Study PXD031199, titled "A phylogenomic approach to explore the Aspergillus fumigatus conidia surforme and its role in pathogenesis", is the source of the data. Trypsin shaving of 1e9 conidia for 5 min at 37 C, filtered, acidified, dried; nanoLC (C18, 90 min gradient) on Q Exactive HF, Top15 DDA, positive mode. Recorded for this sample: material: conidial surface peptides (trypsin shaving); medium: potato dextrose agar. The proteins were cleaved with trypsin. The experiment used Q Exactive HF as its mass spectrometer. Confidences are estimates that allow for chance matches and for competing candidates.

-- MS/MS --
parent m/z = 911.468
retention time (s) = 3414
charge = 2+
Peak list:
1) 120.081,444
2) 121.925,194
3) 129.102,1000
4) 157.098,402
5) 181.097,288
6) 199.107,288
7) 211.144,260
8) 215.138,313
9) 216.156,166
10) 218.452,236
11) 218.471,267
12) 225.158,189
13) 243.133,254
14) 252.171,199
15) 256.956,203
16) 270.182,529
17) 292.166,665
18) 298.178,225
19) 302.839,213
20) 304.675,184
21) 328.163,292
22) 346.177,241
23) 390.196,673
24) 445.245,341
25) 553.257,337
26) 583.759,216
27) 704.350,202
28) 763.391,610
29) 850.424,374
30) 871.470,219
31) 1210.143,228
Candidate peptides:
1) GVIEPTFVESPLYKDQ (highly likely, 90%)
Modifications: none
Elemental formula: C84H128N18O27
Calculated monoisotopic mass: 1820.9196 Da
Backbone bonds with an ion: 6 of 15
Precursor neutral mass: 1820.921 Da
Residues whose order the peaks leave open: G1-V2, E4-E9, P11-L12, K14-Q16
Peak identities: 129.10 a_2, 390.20 y_3, 292.17 internal YK, 763.39 y_6, 270.18 b_3, 120.08 F immonium, 157.10 b_2, 850.42 y_7, 445.25 internal PTFV, 553.26 y_4, 215.14 internal IE-CO, 181.10 internal PT-H2O, 199.11 internal PT, 211.14 internal PL, 243.13 internal IE, 252.17 b_3-H2O